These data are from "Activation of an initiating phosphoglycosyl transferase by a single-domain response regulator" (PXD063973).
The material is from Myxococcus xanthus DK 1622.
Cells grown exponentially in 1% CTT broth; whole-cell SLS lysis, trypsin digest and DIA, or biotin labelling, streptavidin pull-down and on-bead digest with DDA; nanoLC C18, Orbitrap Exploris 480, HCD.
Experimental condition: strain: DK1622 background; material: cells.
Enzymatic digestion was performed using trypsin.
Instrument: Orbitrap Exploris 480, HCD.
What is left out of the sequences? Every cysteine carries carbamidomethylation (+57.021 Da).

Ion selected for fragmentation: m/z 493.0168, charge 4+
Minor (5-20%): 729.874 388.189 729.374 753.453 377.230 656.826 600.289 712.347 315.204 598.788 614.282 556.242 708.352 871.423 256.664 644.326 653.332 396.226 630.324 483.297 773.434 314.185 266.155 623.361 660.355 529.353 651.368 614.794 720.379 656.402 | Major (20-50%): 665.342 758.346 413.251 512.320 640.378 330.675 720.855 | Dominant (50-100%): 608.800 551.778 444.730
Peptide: KGQVVQLNDVLDEARER - 99%
PTMs: none | Formula: C82H141N27O29 | Calculated monoisotopic mass: 1968.0389 Da | Intensity explained: 74% | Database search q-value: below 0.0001 | Species: Myxococcus xanthus | Measured neutral mass: 1968.038 Da | Residues the ladder does not order: K1-Q3, D9-V10, A14-R17
Peak labels:
266.155	y4 2+
330.675	y5 2+
388.189	y6 2+
444.730	y7 2+
551.778	y9 2+
608.800	y10 2+
665.342	y11 2+
729.374	y12 2+
314.185	b3
413.251	b4
512.320	b5
256.664	b5 2+
640.378	b6
758.346	y6-NH3
871.423	y7-NH3
600.289	y10-NH3 2+
656.826	y11-NH3 2+
720.855	y12-NH3 2+
396.226	b4-NH3
729.874	y12 2+ isotope